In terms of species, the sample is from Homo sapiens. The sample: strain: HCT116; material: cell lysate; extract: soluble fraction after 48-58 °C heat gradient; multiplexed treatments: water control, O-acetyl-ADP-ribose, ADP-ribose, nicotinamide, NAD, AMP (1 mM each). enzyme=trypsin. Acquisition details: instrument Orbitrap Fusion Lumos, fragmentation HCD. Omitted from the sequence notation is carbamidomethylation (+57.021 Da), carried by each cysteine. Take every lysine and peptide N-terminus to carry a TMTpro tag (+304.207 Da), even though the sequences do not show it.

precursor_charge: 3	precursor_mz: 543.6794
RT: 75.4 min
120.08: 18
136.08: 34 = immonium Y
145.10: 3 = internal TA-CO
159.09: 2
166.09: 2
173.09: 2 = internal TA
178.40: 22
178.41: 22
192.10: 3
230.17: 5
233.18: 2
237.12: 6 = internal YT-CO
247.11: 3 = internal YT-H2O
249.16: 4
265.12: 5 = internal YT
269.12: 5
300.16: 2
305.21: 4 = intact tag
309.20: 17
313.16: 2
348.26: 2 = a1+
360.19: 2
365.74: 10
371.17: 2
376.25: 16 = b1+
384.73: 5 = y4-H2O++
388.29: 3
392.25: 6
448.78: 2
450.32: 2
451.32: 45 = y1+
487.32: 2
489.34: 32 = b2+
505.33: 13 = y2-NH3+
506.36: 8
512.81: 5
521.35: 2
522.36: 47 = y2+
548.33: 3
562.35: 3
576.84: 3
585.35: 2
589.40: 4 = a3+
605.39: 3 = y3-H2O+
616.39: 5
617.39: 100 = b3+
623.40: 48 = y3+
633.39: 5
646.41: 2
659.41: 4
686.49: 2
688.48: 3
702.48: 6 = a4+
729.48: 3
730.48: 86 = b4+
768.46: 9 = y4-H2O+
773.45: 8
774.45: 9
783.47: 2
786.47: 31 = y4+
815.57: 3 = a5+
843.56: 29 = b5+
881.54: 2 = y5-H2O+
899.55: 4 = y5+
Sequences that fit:
1) ALQLLYTAK (near certain)
Chemical formula: C64[13C]14H131N13[15N]4O19
Calculated mass: 1628.0158 Da
Bonds covered: 8 of 8
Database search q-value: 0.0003
Source protein: Talin-1 (TLN1, Q9Y490)